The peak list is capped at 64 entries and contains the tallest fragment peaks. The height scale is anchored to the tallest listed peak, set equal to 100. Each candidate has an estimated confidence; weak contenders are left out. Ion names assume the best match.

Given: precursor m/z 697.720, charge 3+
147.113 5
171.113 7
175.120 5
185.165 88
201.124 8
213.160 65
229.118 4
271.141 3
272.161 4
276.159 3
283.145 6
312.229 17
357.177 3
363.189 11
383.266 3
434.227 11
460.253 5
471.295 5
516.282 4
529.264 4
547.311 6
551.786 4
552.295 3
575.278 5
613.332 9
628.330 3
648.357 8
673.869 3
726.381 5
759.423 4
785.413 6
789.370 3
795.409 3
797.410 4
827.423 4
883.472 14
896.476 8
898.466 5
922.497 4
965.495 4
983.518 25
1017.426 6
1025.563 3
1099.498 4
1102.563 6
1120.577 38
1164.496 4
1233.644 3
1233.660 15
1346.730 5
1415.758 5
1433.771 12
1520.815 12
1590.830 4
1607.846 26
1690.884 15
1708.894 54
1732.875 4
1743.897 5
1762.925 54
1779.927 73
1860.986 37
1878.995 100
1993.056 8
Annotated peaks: 147.113 [y1 +K]; 276.159 [y2 +E]; 363.189 [y3 +S]; 434.227 [y4 +A]; 547.311 [y5 +L]; 648.357 [y6 +T]; 785.413 [y7 +H]; 983.518 [y9 +TP]; 1120.577 [y10 +H]; 1233.660 [y11 +L]; 673.869 [y12 2+ +L]; 1433.771 [y13 +S]; 1520.815 [y14 +S]; 1607.846 [y15 +S]; 1708.894 [y16 +T]; 1779.927 [y17 +A]; 1878.995 [y18 +V]; 213.160 [b2 +VI]; 312.229 [b3 +V]; 383.266 [b4 +A]; 1102.563 [y10-H2O]; 551.786 [y10-H2O 2+]; 1415.758 [y13-H2O]; 1590.830 [y15-NH3]; 1690.884 [y16-H2O]; 1860.986 [y18-H2O]; 185.165 [a2]; 171.113 [int(VA)]; 201.124 [int(SL)]; 272.161 [int(VAT)]
Proposed sequence: VIVATSSSLLHTPHTLASEK [high, 99%]
Modified residues: none
Formula: C92H155N25O30
Cleavages seen: 17 of 19
Protein match: 5-methyltetrahydropteroyltriglutamate--homocysteine S-methyltransferase (SMACR_05345, A0A8S8ZWH3)
Protein's organism: Sordaria macrospora

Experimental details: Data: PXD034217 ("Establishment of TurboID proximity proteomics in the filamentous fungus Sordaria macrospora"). Organism: Sordaria macrospora. Recorded for this sample: material: mycelium; medium: Sordaria Westergaard's medium with 50 nM biotin and 40 mg/L arginine; time: 4 days growth; treatment: biotin boost 10 µM, 30 min; extract: biotin affinity purification (Strep-Tactin). Digestion enzyme: trypsin. These spectra were measured on Q Exactive HF. Fragment peaks have been charge-reduced to 1+ wherever their charge could be determined.